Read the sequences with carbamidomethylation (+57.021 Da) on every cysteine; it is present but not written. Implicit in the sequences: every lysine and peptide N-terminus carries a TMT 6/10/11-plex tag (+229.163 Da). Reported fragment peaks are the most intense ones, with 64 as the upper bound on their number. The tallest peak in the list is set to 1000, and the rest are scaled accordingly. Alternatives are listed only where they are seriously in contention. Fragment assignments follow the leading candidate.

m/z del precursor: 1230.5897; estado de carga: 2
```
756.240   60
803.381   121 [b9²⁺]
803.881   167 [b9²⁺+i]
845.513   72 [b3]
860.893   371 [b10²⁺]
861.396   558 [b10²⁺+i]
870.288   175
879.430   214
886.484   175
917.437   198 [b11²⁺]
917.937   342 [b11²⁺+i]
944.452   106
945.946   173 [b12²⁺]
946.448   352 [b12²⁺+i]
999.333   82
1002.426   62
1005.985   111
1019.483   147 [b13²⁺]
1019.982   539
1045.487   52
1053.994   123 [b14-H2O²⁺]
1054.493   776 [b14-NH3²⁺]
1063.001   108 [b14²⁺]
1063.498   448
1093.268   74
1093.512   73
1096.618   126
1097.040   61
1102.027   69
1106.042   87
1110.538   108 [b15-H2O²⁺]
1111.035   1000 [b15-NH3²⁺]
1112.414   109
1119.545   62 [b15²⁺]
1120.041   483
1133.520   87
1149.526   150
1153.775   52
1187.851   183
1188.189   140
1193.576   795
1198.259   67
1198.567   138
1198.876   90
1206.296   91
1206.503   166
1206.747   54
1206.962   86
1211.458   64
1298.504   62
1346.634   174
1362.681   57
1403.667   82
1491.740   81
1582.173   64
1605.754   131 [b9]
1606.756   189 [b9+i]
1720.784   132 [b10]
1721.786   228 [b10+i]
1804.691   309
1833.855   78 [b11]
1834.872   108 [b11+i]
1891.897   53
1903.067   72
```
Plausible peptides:
1) KEEEEEEEDDLGFSLFG (secure, 99%)
Modifications: only the fixed ones | Molecular formula: C102[13C]8H164N20[15N]2O41 | Calculated mass: 2459.1633 Da | Error: +0.6 ppm | Bond coverage: 8 of 16 | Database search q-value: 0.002 | Source protein: Large ribosomal subunit protein P2 (MAL3P3.19, O00806) | Residues: 96-112 | Observed mass: 2459.165 Da

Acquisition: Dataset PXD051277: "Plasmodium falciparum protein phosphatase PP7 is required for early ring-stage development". Sample origin: Plasmodium falciparum 3D7. Recorded for this sample: strain: 3D7 DiCre PP7-HA:loxP; material: schizonts (saponin-lysed parasite pellet); medium: RPMI 1640 with Albumax II in human erythrocytes; extract: SMOAC phosphopeptide enrichment, basic reversed-phase fractionation; tmt channels: vehicle (DMSO) vs rapamycin-induced PP7 disruption, 5 each; fraction: fraction 4. The proteins had been digested by trypsin. The instrument in this experiment was Orbitrap Eclipse; ions were fragmented by CID.